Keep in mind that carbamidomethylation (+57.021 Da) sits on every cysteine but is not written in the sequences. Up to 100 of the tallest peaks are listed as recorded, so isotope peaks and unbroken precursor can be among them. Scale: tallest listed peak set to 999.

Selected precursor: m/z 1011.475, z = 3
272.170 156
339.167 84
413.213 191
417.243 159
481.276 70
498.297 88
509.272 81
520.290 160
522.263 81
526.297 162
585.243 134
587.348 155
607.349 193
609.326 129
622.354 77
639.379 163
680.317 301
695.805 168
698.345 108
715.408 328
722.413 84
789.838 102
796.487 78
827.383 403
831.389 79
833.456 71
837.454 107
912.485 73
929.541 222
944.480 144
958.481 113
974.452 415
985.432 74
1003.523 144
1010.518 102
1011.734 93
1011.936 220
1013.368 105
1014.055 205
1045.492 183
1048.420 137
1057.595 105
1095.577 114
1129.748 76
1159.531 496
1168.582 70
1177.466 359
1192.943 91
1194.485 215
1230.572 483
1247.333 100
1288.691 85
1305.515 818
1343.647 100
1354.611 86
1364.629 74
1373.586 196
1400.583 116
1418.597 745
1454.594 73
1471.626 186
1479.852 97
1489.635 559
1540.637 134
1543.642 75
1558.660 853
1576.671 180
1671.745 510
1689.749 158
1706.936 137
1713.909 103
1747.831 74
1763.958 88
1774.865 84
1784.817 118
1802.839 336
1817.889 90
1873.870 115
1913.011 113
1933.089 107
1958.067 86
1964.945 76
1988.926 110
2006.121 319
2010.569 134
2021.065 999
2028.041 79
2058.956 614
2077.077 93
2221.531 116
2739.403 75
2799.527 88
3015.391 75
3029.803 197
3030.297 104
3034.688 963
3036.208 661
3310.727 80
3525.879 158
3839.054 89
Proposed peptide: M[Oxidation]NHSVTM[Oxidation]SQEQIASLLANAFFCTFPR (confidence 0.99)
Mods: oxidation on M1 and oxidation on M7
Formula: C131H202N36O41S3
Explained intensity: 44%
Bonds covered: 16 of 25
Taxon: Mus musculus
Precursor neutral mass: 3031.403 Da
Stretches of unproven order: M1-V5, T6-Q9, T23-F24, P25-R26
Ions assigned: 1558.660: b14-H2O, 1305.515: b11, 1418.597: b12, 2058.956: b19, 1489.635: b13, 1671.745: b15-H2O, 1159.531: y9, 1230.572: y10, 974.452: y7, 827.383: y6, 1177.466: b10, 1802.839: b16, 680.317: y5, 1471.626: b13-H2O, 1045.492: y8, 1576.671: b14, 520.290: y4, 1689.749: b15, 272.170: y2, 1048.420: b9, 585.243: b5, 1784.817: b16-H2O, 1400.583: b12-H2O, 1873.870: b17, 1343.647: y11

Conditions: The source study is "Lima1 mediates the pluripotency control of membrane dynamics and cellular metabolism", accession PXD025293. Taxon: Mus musculus. Sample conditions: treatment: proximity-dependent biotinylation of Lima1 interactors; extract: anti-biotin antibody enrichment of biotinylated peptides. The sample was digested using trypsin. Instrument: timsTOF Pro. The peak lists were processed by MaxQuant, which moves fragments of known charge to their 1+ m/z.